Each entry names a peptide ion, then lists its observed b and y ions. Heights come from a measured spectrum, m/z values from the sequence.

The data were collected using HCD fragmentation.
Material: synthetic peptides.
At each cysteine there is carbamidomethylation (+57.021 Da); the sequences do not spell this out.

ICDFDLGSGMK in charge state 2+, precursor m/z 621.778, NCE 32
1) 147.113: 30 "y1"
2) 240.118: 1 "y5^2"
3) 274.122: 29 "b2"
4) 278.153: 4 "y2"
5) 335.175: 12 "y3"
6) 389.149: 14 "b3"
7) 422.207: 11 "y4"
8) 479.228: 48 "y5"
9) 565.236: 18 "y10^2"
10) 592.312: 44 "y6"
11) 651.244: 3 "b5"
12) 707.339: 29 "y7"
13) 764.328: 1 "b6"
14) 821.350: 1 "b7"
15) 854.408: 36 "y8"
16) 965.403: 1 "b9"
17) 969.435: 100 "y9"
18) 1129.465: 78 "y10"

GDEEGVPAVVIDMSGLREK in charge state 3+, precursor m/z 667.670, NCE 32
1) 147.113: 4 "y1"
2) 173.056: 49 "b2"
3) 273.174: 1 "y4^2"
4) 276.155: 4 "y2"
5) 301.685: 1 "y5^2"
6) 302.098: 20 "b3"
7) 345.201: 1 "y6^2"
8) 410.721: 1 "y7^2"
9) 431.141: 6 "b4"
10) 432.257: 3 "y3"
11) 468.234: 1 "y8^2"
12) 488.162: 4 "b5"
13) 524.776: 1 "y9^2"
14) 545.341: 2 "y4"
15) 574.311: 6 "y10^2"
16) 587.231: 3 "b6"
17) 602.362: 7 "y5"
18) 623.845: 8 "y11^2"
19) 659.363: 8 "y12^2"
20) 689.394: 13 "y6"
21) 707.890: 100 "y13^2"
22) 755.321: 1 "b8"
23) 757.424: 3 "y14^2"
24) 785.935: 20 "y15^2"
25) 820.435: 18 "y7"
26) 850.456: 5 "y16^2"
27) 914.977: 1 "y17^2"
28) 935.461: 30 "y8"
29) 953.457: 1 "b10"
30) 1048.546: 40 "y9"
31) 1147.614: 29 "y10"
32) 1246.682: 9 "y11"
33) 1317.719: 4 "y12"
34) 1414.772: 8 "y13"

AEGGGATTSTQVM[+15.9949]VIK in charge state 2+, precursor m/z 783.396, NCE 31
1) 147.113: 38 "y1"
2) 201.087: 59 "b2"
3) 258.108: 11 "b3"
4) 260.197: 35 "y2"
5) 315.130: 14 "b4"
6) 359.265: 22 "y3"
7) 372.151: 17 "b5"
8) 443.188: 25 "b6"
9) 506.301: 37 "y4"
10) 544.236: 4 "b7"
11) 605.369: 12 "y5"
12) 645.284: 8 "b8"
13) 733.428: 8 "y6"
14) 747.877: 1 "y15^2"
15) 834.475: 33 "y7"
16) 921.507: 72 "y8"
17) 1022.555: 100 "y9"
18) 1060.491: 2 "b12"
19) 1123.603: 82 "y10"
20) 1194.640: 9 "y11"
21) 1251.661: 18 "y12"
22) 1308.683: 2 "y13"
23) 1365.704: 27 "y14"

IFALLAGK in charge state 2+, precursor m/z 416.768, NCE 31
1) 147.113: 7 "y1"
2) 194.631: 1 "y4^2"
3) 204.134: 22 "y2"
4) 251.173: 1 "y5^2"
5) 261.160: 36 "b2"
6) 275.171: 35 "y3"
7) 332.197: 24 "b3"
8) 360.226: 2 "y7^2"
9) 388.255: 24 "y4"
10) 445.281: 3 "b4"
11) 501.340: 20 "y5"
12) 558.365: 1 "b5"
13) 572.377: 100 "y6"
14) 719.445: 55 "y7"

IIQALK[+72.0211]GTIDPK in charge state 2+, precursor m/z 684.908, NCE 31
1) 147.113: 26 "y1"
2) 227.175: 32 "b2"
3) 244.166: 100 "y2"
4) 355.234: 24 "b3"
5) 359.193: 9 "y3"
6) 370.239: 1 "b6^2"
7) 426.271: 16 "b4"
8) 472.277: 5 "y4"
9) 507.795: 1 "y9^2"
10) 539.355: 3 "b5"
11) 563.329: 12 "b10^2"
12) 571.824: 3 "y10^2"
13) 628.366: 1 "y11^2"
14) 630.346: 38 "y6"
15) 796.493: 1 "b7"
16) 830.462: 23 "y7"
17) 897.540: 2 "b8"
18) 943.546: 16 "y8"
19) 1014.583: 24 "y9"
20) 1125.651: 3 "b10"
21) 1142.642: 17 "y10"

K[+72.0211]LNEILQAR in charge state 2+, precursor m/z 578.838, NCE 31
1) 175.119: 16 "y1"
2) 246.156: 8 "y2"
3) 314.207: 20 "b2"
4) 365.216: 1 "y6^2"
5) 374.215: 10 "y3"
6) 422.238: 1 "y7^2"
7) 428.250: 14 "b3"
8) 487.299: 31 "y4"
9) 557.293: 14 "b4"
10) 600.383: 22 "y5"
11) 670.377: 1 "b5"
12) 729.425: 22 "y6"
13) 783.461: 1 "b6"
14) 843.468: 100 "y7"
15) 911.520: 1 "b7"
16) 956.552: 25 "y8"